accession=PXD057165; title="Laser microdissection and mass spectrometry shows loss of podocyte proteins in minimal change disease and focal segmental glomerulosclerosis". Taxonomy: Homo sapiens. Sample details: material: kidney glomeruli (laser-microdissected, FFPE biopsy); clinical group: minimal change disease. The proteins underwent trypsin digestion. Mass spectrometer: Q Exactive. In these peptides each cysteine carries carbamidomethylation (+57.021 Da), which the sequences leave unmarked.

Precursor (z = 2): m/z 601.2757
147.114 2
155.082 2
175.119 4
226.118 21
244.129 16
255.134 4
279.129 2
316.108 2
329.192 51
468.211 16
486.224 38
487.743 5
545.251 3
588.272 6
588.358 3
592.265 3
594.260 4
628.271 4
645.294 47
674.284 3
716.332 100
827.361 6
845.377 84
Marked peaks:
| m/z | ion |
|---|---|
| 716.332 | y8 |
| 845.377 | y9 |
| 329.192 | y3 |
| 645.294 | y7 |
| 486.224 | b4 |
| 468.211 | b4-H2O |
| 244.129 | DK internal |
| 827.361 | y9-H2O |
| 588.272 | y6 |
| 628.271 | y7-NH3 |
| 175.119 | y1 |
| 592.265 | precursor-H2O^2 |
| 155.082 | GP internal |
What it could be:
- [Acetyl]-ADKEAGGSDGPR (prob. 0.99)
PTMs: acetylation on the N-terminus
Formula: C47H76N16O21
Calculated monoisotopic mass: 1200.5371 Da
Precursor mass error: -0.2 ppm
From protein: Heat shock 70 kDa protein 12A (HSPA12A, O43301)
Location: 2-13
Protein's organism: Homo sapiens